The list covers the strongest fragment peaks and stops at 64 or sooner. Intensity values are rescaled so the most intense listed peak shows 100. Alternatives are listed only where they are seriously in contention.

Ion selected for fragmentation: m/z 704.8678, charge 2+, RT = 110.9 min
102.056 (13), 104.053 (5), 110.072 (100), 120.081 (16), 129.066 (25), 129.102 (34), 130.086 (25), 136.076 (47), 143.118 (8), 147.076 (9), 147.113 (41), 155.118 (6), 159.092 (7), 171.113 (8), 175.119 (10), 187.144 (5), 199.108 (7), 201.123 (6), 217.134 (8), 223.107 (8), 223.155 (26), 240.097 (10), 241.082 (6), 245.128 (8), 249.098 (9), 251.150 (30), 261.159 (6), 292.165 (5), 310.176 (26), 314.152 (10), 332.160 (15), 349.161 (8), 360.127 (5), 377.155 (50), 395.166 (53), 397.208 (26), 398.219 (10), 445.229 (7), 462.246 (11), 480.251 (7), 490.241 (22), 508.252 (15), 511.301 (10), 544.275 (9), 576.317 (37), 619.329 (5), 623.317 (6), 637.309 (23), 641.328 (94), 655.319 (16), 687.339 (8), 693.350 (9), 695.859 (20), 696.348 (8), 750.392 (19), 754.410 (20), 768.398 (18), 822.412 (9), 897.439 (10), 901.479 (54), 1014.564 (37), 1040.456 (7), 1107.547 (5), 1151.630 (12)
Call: EQHLFLPFSYK
Probability: 0.99
Modifications: none
Formula: C69H97N15O17
Theoretical neutral mass: 1407.7187 Da
Matched intensity: 83%
Bond coverage: 9 of 10
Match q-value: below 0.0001
Protein: Apolipoprotein B-100 (APOB, P04114)
Protein's organism: Homo sapiens
Neutral mass: 1407.721 Da
Stretches of unproven order: E1-Q2
What each peak is:
| m/z | ion |
|---|---|
| 102.056 | a1 |
| 110.072 | imm. H |
| 120.081 | imm. F |
| 129.102 | y1-H2O |
| 130.086 | y1-NH3 |
| 136.076 | imm. Y |
| 147.113 | y1 |
| 217.134 | int. PF-CO |
| 223.155 | int. HL-CO |
| 240.097 | b2-H2O |
| 241.082 | b2-NH3 |
| 245.128 | int. PF |
| 251.150 | int. HL |
| 261.159 | int. LF |
| 292.165 | y2-H2O |
| 310.176 | y2 |
| 314.152 | int. PFS-H2O |
| 332.160 | int. PFS |
| 377.155 | b3-H2O |
| 395.166 | b3 |
| 397.208 | y3 |
| 398.219 | int. HLF |
| 490.241 | b4-H2O |
| 508.252 | b4 |
| 511.301 | int. HLFL |
| 544.275 | y4 |
| 576.317 | y9 2+ |
| 623.317 | y5-H2O |
| 637.309 | b5-H2O |
| 641.328 | y5 |
| 655.319 | b5 |
| 695.859 | parent-H2O 2+ |
| 696.348 | parent-NH3 2+ |
| 750.392 | b6-H2O |
| 754.410 | y6 |
| 768.398 | b6 |
| 901.479 | y7 |
| 1014.564 | y8 |
| 1151.630 | y9 |

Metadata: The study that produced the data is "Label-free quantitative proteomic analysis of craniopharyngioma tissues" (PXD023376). In terms of species, the sample is from Homo sapiens. Sample conditions: material: tumor tissue; clinical group: papillary craniopharyngioma. The sample was digested using trypsin. Data were collected with HCD fragmentation on Q Exactive Plus.